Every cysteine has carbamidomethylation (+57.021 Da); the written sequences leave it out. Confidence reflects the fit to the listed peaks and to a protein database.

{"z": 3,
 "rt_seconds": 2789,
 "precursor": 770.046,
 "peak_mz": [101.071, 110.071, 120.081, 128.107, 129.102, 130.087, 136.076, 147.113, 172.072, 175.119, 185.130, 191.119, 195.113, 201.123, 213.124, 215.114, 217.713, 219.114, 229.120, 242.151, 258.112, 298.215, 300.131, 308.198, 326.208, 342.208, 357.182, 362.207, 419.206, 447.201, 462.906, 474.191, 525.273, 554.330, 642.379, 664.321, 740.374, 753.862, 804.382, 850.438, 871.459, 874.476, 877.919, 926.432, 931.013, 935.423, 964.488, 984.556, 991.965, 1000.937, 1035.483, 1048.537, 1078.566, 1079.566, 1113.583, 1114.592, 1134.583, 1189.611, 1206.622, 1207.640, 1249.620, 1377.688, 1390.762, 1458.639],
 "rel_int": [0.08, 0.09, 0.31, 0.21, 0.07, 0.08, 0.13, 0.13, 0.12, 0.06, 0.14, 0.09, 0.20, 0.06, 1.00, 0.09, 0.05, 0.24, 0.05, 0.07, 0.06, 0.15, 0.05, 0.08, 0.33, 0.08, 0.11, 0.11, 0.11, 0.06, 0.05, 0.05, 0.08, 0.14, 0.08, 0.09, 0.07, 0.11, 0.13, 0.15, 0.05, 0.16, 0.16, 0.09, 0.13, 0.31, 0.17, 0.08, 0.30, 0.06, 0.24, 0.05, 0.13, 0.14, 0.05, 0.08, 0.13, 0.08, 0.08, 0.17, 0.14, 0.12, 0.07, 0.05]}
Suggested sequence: [Acetyl]-LGILDFTEQDVASHQSYSQK, very likely, 90%
Modifications: acetylation on the N-terminus | Chemical formula: C101H154N26O36 | Intensity explained: 60% | Cleavages seen: 12 of 19 | Precursor neutral mass: 2307.116 Da
Annotation: 213.124: b2, 326.208: b3, 935.423: y16²⁺, 120.081: imm(F), 991.965: y17²⁺, 1035.483: y9, 128.107: a1, 195.113: b2-H2O, 877.919: y15²⁺, 298.215: a3, 185.130: a2, 554.330: b5, 147.113: y1, 1134.583: y10, 804.382: y14²⁺, 136.076: imm(Y), 753.862: y13²⁺, 362.207: y3, 926.432: y16-H2O²⁺, 110.071: imm(H), 308.198: b3-H2O, 525.273: y4, 101.071: imm(Q), 130.087: y1-NH3, 740.374: y6, 129.102: y1-H2O, 201.123: internal-LD-CO, 258.112: internal-EQ, 229.120: internal-LD

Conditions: Species sampled: Homo sapiens. The enzyme used for digestion was trypsin. The technique used to fragment the peptides was HCD.